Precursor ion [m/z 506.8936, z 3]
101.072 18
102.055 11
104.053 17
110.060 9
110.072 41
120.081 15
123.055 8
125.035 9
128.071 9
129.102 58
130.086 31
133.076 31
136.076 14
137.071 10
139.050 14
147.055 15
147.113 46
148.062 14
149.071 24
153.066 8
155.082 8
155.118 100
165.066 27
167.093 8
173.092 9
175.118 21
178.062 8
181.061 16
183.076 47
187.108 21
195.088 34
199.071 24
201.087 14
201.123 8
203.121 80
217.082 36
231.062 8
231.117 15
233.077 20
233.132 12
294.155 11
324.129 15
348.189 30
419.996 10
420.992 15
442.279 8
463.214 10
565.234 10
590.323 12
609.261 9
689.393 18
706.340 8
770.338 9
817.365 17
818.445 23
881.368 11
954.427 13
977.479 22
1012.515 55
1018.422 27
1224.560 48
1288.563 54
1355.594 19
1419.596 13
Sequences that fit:
  VMAAQHGM(+15.99)VDDGSGK (confidence 99%)
PTMs: oxidation on M8
Elemental formula: C60H99N19O23S2
Calculated mass: 1517.6603 Da
Bonds covered: 8 of 14
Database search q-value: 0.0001
From protein: Macrophage-capping protein (scinla, A0JMJ1)
Organism: Danio rerio
Precursor neutral mass: 1517.659 Da
Residues whose order the peaks leave open: A4-Q5, G7-D10, G12-G14
Fragment annotation: a2 = 203.121; y1-H2O = 129.102; y13 = 1288.563; y13-CH4SO = 1224.560; y1 = 147.113; immonium H = 110.072; y1-NH3 = 130.086; y4 = 348.189; y10 = 1018.422; y2-NH3 = 187.108; y14-CH4SO = 1355.594; immonium Q = 101.072; y9-CH4SO = 817.365; immonium M = 104.053; b2 = 231.117; y14 = 1419.596; y10-CH4SO = 954.427; y9 = 881.368; y11-NH3²⁺ = 565.234; y5 = 463.214; y12²⁺ = 609.261

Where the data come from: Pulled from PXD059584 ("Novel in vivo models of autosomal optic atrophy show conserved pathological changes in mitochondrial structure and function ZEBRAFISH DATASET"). Sample: Danio rerio. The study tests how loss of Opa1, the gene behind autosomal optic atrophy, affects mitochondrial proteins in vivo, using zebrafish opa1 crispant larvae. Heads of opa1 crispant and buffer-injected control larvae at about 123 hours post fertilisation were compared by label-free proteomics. Sample conditions: material: larval heads. The proteins were cleaved with trypsin. Tandem mass spectra were obtained on Q Exactive. The software merged each recognised isotope cluster into one peak at charge 1.